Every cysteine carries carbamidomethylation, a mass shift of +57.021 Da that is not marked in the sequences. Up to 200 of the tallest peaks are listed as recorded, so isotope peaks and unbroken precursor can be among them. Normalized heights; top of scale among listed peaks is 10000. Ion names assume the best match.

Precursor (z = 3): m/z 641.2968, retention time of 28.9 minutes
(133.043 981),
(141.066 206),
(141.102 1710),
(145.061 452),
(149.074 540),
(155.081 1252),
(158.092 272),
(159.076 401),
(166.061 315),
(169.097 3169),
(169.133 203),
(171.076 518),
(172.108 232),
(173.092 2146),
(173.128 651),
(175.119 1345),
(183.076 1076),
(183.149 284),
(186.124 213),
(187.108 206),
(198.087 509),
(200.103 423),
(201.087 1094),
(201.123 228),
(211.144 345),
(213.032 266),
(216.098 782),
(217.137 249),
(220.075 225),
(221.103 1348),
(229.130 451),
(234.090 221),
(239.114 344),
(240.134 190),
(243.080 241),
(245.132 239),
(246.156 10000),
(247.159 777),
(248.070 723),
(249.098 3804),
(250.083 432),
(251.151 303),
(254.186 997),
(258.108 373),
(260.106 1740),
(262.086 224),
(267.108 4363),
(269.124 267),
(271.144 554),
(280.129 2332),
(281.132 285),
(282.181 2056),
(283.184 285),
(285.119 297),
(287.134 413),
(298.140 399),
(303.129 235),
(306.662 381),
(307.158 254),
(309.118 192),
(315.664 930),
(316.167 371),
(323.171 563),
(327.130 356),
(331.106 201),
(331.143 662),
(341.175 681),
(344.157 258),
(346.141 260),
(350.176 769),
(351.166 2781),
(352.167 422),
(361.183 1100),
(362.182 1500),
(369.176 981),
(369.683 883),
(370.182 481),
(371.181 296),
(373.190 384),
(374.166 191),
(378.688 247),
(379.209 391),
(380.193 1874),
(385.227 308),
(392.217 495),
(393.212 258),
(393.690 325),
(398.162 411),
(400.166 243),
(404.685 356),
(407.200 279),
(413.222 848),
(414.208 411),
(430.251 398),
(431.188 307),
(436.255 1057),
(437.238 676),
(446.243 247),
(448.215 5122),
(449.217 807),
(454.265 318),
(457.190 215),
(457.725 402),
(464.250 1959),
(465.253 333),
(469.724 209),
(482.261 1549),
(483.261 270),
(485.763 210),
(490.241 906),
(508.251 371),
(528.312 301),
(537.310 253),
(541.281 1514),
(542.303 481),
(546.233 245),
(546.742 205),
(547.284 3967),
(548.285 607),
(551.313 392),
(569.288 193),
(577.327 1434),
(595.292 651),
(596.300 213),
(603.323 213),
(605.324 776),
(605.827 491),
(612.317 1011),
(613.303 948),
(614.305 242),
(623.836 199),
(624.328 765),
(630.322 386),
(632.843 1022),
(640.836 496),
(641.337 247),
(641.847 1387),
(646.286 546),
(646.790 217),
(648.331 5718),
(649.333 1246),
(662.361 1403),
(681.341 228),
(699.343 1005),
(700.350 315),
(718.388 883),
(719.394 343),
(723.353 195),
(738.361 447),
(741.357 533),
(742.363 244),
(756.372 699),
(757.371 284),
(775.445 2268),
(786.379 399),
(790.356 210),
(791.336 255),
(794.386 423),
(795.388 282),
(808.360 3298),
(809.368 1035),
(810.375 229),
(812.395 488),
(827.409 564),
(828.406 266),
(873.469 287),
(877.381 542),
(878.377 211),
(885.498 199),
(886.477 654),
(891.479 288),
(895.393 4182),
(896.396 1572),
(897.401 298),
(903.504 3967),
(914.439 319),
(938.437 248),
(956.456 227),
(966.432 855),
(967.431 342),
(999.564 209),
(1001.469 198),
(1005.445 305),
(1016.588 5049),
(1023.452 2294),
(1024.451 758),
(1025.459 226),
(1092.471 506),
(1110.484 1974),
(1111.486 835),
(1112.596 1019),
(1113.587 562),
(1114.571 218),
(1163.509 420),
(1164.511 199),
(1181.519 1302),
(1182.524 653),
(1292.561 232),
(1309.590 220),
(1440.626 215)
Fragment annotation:
* 175.119 = y1 +R
* 246.156 = y2 +A
* 361.183 = y3 +D
* 448.215 = y4 +S
* 547.284 = y5 +V
* 648.331 = y6 +T
* 808.360 = y7 +C
* 404.685 = y7^2
* 895.393 = y8 +S
* 966.432 = y9 +A
* 1023.452 = y10 +G
* 1110.484 = y11 +S
* 1181.519 = y12 +A
* 1309.590 = y13 +Q
* 1440.626 = y14 +M
* 201.087 = b2 +EA
* 298.140 = b3 +P
* 369.176 = b4 +A
* 482.261 = b5 +I
* 613.303 = b6 +M
* 741.357 = b7 +Q
* 812.395 = b8 +A
* 956.456 = b10 +SG
* 158.092 = y1-NH3
* 229.130 = y2-NH3
* 344.157 = y3-NH3
* 431.188 = y4-NH3
* 216.098 = y4-NH3^2
* 630.322 = y6-H2O
* 315.664 = y6-H2O^2
* 790.356 = y7-H2O
* 791.336 = y7-NH3
* 877.381 = y8-H2O
* 1005.445 = y10-H2O
* 1092.471 = y11-H2O
* 546.742 = y11-H2O^2
* 1163.509 = y12-H2O
* 1292.561 = y13-NH3
* 646.286 = y13-H2O^2
* 183.076 = b2-H2O
* 280.129 = b3-H2O
* 351.166 = b4-H2O
* 464.250 = b5-H2O
* 595.292 = b6-H2O
* 723.353 = b7-H2O
* 794.386 = b8-H2O
* 938.437 = b10-H2O
* 173.092 = a2
* 454.265 = a5
* 141.066 = int(AS-H2O)
* 141.102 = int(AP-CO)
* 145.061 = int(SG)
* 159.076 = int(AS)
* 169.097 = int(AP)
* 172.108 = int(QA-CO)
* 173.128 = int(TV-CO)
* 187.108 = int(VS)
* 200.103 = int(QA)
* 201.123 = int(TV)
* 217.137 = int(IM-CO)
* 220.075 = int(SC-CO)
* 234.090 = int(CT-CO)
* 240.134 = int(APA)
* 245.132 = int(IM)
* 248.070 = int(SC)
* 260.106 = int(MQ)
* 262.086 = int(CT)
* 269.124 = int(QAS-H2O)
* 282.181 = int(PAI)
* 287.134 = int(QAS)
* 303.129 = int(SGAS)
* 316.167 = int(AIM)
* 331.143 = int(MQA)
* 373.190 = int(IMQ)
* 413.222 = int(PAIM)
* 541.281 = int(PAIMQ)
* 612.317 = int(PAIMQA)
* 133.043 = imm(C(cam))
* 247.159 = y2 isotope
* 281.132 = b3-H2O isotope
* 283.184 = int(PAI) isotope
* 352.167 = b4-H2O isotope
* 370.182 = b4 isotope
* 449.217 = y4 isotope
* 465.253 = b5-H2O isotope
* 483.261 = b5 isotope
* 548.285 = y5 isotope
* 596.300 = b6-H2O isotope
* 614.305 = b6 isotope
* 646.790 = y13-H2O^2 isotope
* 649.333 = y6 isotope
* 742.363 = b7 isotope
* 795.388 = b8-H2O isotope
* 809.368 = y7 isotope
* 810.375 = y7 2nd isotope
* 878.377 = y8-H2O isotope
* 896.396 = y8 isotope
* 897.401 = y8 2nd isotope
* 967.431 = y9 isotope
* 1024.451 = y10 isotope
* 1025.459 = y10 2nd isotope
* 1111.486 = y11 isotope
* 1164.511 = y12-H2O isotope
* 1182.524 = y12 isotope
Peptide: EAPAIMQASGASCTVSDAR 0.99
Error: +0.8 ppm; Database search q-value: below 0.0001; From protein: Uncharacterized protein (CCNA_00398, A0A0H3C6R0); Position in protein: 49-67; Organism: Caulobacter vibrioides; Residues the ladder does not order: E1-A2

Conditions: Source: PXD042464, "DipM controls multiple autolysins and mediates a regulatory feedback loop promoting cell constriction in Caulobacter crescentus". The analysed material came from Caulobacter vibrioides. Conditions of this sample: strain: NA1000 derivative; material: cells; extract: anti-FLAG co-immunoprecipitation after formaldehyde crosslinking. Enzymatic digestion was performed using trypsin. Instrument: Q Exactive Plus (fragmentation by HCD).